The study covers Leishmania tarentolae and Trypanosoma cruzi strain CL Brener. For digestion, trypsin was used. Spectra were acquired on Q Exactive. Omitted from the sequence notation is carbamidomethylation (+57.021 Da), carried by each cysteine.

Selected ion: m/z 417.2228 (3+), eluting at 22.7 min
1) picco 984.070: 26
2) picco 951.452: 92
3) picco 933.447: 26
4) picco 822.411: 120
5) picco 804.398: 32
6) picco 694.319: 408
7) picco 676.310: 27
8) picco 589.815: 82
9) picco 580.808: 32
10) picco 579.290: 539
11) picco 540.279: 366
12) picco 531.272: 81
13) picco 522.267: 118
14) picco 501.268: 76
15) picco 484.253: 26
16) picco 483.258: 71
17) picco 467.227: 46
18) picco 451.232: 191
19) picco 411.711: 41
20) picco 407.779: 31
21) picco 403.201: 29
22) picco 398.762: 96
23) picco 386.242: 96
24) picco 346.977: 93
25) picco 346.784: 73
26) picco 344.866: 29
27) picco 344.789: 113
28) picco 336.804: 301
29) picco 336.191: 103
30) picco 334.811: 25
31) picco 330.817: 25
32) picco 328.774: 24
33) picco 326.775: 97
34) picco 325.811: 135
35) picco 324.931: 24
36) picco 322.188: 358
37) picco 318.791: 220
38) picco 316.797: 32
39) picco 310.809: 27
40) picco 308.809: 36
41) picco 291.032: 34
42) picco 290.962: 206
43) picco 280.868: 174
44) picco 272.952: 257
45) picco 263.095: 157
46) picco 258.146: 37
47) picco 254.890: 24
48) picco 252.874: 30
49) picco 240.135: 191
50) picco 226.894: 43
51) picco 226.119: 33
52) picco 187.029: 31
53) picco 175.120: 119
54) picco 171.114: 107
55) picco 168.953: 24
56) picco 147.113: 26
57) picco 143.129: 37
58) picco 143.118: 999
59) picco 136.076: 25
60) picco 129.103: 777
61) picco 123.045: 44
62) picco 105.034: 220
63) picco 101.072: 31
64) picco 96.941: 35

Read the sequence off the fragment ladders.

The precursor ion at m/z 417.2228 carries charge 3+, so its neutral mass is 1248.647 Da.

Reading from the C-terminal end, the y series starts at water plus a proton (19.018):
y1 175.120: +156.102 = R
y2 322.188: +147.068 = F
y3 451.232: +129.044 = E
y4 522.267: +71.035 = A
y5 579.290: +57.023 = G
y6 694.319: +115.029 = maybe D
y7 822.411: +128.092 = K
y8 951.452: +129.041 = E
Between the last y ion and the whole peptide (MH+): 298.20 = a stretch that the mass alone does not identify

So far the sequence reads <298.20>EK<115.029>GAEFR, with masses in place of the unread parts.

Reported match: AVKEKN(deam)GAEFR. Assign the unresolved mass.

298.20: AVK, 298.200 by calculation
115.029: N(deam), 115.027 by calculation
Whole peptide: calculated 1248.646 Da, measured 1248.647.

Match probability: 0.99
Peak identities: 143.118 a2 | 171.114 b2 | 175.120 y1 | 226.119 y3²⁺ | 240.135 internal-KE-H2O | 258.146 internal-KE | 322.188 y2 | 336.191 b6²⁺ | 386.242 internal-KEK | 403.201 y7-NH3²⁺ | 411.711 y7²⁺ | 451.232 y3 | 467.227 y8-H2O²⁺ | 501.268 internal-KEKN(deam) | 522.267 y4 | 531.272 y9-H2O²⁺ | 540.279 y9²⁺ | 579.290 y5 | 580.808 y10-H2O²⁺ | 589.815 y10²⁺ | 676.310 y6-H2O | 694.319 y6 | 804.398 y7-H2O | 822.411 y7 | 933.447 y8-H2O | 951.452 y8